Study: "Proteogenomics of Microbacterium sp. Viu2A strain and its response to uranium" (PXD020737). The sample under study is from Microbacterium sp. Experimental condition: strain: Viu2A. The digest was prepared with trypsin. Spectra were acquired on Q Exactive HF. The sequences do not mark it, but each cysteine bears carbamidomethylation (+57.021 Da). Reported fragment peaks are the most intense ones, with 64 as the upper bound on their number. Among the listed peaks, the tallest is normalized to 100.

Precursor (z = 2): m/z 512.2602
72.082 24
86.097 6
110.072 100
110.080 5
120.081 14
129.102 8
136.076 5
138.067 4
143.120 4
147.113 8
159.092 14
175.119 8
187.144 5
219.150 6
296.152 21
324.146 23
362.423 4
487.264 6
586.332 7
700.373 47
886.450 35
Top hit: HWNVGPGTR
Match confidence: 99%
Alternatives: none in contention
Mass error: +1.2 ppm; Share of listed intensity explained: 81%; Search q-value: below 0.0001; Observed mass: 1022.506 Da; Order taken from the database: G5-T8
Peaks accounted for: 175.119 [y1], 487.264 [y5], 586.332 [y6], 700.373 [y7], 886.450 [y8], 324.146 [b2], 296.152 [a2], 72.082 [immonium V], 110.072 [immonium H], 159.092 [immonium W]